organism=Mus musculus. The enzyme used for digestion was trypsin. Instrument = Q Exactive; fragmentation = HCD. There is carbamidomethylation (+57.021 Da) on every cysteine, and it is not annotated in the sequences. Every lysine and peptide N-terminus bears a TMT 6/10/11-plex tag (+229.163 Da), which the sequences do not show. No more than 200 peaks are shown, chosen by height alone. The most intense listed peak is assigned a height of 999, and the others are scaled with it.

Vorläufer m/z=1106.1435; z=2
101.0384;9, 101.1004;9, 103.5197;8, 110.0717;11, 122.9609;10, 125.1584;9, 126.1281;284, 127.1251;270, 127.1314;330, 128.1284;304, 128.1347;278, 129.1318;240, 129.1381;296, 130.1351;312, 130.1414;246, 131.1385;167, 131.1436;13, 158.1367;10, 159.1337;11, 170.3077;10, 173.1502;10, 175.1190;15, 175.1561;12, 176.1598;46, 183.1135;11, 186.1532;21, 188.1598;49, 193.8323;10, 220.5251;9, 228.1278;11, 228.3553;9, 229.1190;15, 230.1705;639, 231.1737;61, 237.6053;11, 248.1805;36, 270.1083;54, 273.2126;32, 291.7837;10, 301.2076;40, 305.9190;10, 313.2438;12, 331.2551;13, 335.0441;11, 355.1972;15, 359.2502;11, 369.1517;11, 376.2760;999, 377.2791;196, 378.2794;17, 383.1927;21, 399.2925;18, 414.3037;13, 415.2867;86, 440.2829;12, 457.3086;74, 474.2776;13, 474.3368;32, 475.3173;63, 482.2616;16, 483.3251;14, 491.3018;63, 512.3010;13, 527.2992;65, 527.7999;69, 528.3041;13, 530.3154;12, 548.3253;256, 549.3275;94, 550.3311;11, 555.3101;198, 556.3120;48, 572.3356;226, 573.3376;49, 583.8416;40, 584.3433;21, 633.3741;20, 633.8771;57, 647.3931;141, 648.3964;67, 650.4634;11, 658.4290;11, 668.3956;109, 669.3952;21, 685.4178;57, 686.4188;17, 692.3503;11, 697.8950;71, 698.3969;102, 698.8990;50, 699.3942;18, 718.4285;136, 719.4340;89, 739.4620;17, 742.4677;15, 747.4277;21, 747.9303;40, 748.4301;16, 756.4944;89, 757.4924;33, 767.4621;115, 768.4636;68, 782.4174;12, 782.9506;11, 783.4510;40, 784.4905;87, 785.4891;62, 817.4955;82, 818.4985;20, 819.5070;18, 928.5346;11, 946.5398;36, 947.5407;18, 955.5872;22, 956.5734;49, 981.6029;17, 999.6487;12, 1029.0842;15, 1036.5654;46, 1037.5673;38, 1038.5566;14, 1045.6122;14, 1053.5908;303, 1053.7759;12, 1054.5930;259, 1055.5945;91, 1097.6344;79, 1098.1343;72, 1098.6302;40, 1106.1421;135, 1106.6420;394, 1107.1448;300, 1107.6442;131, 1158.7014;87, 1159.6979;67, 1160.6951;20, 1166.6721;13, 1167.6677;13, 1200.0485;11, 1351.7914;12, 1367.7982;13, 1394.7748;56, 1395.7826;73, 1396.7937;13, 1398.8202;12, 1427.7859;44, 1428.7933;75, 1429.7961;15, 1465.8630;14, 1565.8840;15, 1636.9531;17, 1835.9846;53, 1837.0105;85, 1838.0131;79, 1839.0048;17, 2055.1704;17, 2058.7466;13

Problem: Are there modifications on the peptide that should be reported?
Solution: No modifications to list.

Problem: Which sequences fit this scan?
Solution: ARDIVPGDIVEVAVGDK [99%]

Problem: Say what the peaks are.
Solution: 376.2760 = y_1+ | 491.3018 = y_2+ | 548.3253 = y_3+ | 647.3931 = y_4+ | 718.4285 = y_5+ | 817.4955 = y_6+ | 946.5398 = y_7+ | 1045.6122 = y_8+ | 1158.7014 = y_9+ | 1427.7859 = y_12+ | 301.2076 = b_1+ | 457.3086 = b_2+ | 572.3356 = b_3+ | 685.4178 = b_4+ | 784.4905 = b_5+ | 1053.5908 = b_8+ | 527.2992 = b_8++ | 1166.6721 = b_9+ | 583.8416 = b_9++ | 633.3741 = b_10++ | 1394.7748 = b_11+ | 697.8950 = b_11++ | 747.4277 = b_12++ | 782.9506 = b_13++ | 1835.9846 = b_16+ | 359.2502 = y_1-NH3+ | 474.2776 = y_2-NH3+ | 530.3154 = y_3-H2O+ | 928.5346 = y_7-H2O+ | 440.2829 = b_2-NH3+ | 555.3101 = b_3-NH3+ | 668.3956 = b_4-NH3+ | 767.4621 = b_5-NH3+ | 1036.5654 = b_8-NH3+ | 273.2126 = a_1+ | 756.4944 = a_5+ | 1097.6344 = precursor-NH3++ | 1106.1421 = precursor++ | 229.1190 = int. DI | 270.1083 = int. PGD | 383.1927 = int. PGDI | 482.2616 = int. PGDIV | 230.1705 = tag ion | 126.1281 = tag reporter | 127.1251 = tag reporter | 127.1314 = tag reporter | 128.1284 = tag reporter | 128.1347 = tag reporter | 129.1318 = tag reporter | 129.1381 = tag reporter | 130.1351 = tag reporter | 130.1414 = tag reporter | 131.1385 = tag reporter | 131.1436 = tag reporter | 231.1737 = tag ion 13C | 377.2791 = y_1+ 13C | 378.2794 = y_1+ 13C2 | 527.7999 = b_8++ 13C | 528.3041 = b_8++ 13C2 | 549.3275 = y_3+ 13C | 550.3311 = y_3+ 13C2 | 556.3120 = b_3-NH3+ 13C | 573.3376 = b_3+ 13C | 584.3433 = b_9++ 13C | 648.3964 = y_4+ 13C | 669.3952 = b_4-NH3+ 13C | 686.4188 = b_4+ 13C | 698.3969 = b_11++ 13C | 698.8990 = b_11++ 13C2 | 699.3942 = b_11++ 13C3 | 719.4340 = y_5+ 13C | 757.4924 = a_5+ 13C | 768.4636 = b_5-NH3+ 13C | 785.4891 = b_5+ 13C | 818.4985 = y_6+ 13C | 819.5070 = y_6+ 13C2 | 947.5407 = y_7+ 13C | 1037.5673 = b_8-NH3+ 13C | 1054.5930 = b_8+ 13C | 1055.5945 = b_8+ 13C2 | 1098.1343 = precursor-NH3++ 13C | 1098.6302 = precursor-NH3++ 13C2 | 1159.6979 = y_9+ 13C | 1160.6951 = y_9+ 13C2 | 1167.6677 = b_9+ 13C | 1395.7826 = b_11+ 13C | 1396.7937 = b_11+ 13C2 | 1428.7933 = y_12+ 13C | 1429.7961 = y_12+ 13C2

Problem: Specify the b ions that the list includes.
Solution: b1, b2, b3, b4, b5, b8, b9, b10, b11, b12, b13 and b16.